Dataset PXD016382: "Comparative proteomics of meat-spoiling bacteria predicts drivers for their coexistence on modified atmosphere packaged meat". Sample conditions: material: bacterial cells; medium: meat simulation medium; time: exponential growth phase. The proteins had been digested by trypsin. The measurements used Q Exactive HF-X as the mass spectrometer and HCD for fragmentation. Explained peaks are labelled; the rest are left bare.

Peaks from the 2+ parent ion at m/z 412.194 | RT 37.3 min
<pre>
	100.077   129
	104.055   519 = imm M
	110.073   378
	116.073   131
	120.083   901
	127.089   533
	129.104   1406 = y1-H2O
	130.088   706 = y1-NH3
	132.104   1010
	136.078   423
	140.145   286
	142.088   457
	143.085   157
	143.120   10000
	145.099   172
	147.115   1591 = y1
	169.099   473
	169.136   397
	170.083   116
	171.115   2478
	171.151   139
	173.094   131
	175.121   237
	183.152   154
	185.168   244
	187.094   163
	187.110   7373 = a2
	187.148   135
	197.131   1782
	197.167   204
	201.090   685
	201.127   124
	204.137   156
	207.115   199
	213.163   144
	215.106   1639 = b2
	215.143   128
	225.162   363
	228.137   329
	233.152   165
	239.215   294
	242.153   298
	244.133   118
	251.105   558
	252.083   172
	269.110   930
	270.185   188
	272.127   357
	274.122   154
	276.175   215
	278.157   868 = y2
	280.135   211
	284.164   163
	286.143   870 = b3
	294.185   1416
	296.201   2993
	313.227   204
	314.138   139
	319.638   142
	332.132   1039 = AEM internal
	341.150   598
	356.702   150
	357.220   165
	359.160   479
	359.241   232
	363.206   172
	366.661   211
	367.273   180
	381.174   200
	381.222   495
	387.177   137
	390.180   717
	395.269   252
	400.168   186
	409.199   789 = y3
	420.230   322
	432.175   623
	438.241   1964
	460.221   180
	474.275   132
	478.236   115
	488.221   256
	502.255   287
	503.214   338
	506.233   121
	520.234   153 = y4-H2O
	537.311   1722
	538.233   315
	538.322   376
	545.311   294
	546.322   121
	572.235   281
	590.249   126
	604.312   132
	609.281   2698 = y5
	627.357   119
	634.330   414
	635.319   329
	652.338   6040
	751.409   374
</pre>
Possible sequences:
- DVAEMMK (confident, 98%)
Calculated mass: 822.3616 Da
Backbone bonds with an ion: 5 of 6
Neutral mass: 822.373 Da
Residues the ladder does not order: D1-V2